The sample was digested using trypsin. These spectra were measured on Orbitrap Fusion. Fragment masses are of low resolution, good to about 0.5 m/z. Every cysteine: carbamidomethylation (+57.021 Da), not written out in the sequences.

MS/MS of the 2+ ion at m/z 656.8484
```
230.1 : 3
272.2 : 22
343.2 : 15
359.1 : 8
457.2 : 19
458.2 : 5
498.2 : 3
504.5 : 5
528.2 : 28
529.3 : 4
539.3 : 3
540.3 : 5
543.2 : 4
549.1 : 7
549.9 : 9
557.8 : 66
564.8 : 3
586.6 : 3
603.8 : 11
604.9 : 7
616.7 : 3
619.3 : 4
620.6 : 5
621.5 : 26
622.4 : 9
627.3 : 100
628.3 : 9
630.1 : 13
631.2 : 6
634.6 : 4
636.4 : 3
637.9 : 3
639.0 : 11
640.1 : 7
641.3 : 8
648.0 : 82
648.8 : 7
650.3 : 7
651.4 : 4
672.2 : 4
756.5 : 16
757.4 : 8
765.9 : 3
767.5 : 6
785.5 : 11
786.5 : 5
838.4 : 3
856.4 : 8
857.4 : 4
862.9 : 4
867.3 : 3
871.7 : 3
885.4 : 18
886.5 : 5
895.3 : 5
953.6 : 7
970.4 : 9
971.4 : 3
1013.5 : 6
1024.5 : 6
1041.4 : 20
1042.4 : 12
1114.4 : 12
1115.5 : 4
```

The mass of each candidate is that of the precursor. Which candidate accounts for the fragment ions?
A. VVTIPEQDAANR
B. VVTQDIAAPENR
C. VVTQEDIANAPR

C.

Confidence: 99%
What each peak is: [(648.0, "p-H2O 2+"), (557.8, "y10 2+"), (528.2, "y5"), (272.2, "y2 or a3"), (1041.4, "b10"), (457.2, "y4"), (885.4, "y8"), (756.5, "y7"), (343.2, "y3"), (1114.4, "y10"), (1042.4, "b10 isotope"), (785.5, "b7"), (970.4, "b9"), (641.3, "y6"), (856.4, "b8"), (767.5, "b7-H2O"), (1024.5, "b10-NH3"), (886.5, "y8 isotope"), (458.2, "y4 isotope"), (540.3, "b5-NH3"), (786.5, "b7 isotope"), (672.2, "b6"), (1115.5, "y10 isotope"), (857.4, "b8 isotope"), (971.4, "b9 isotope"), (539.3, "b5-H2O"), (838.4, "b8-H2O"), (867.3, "y8-H2O")]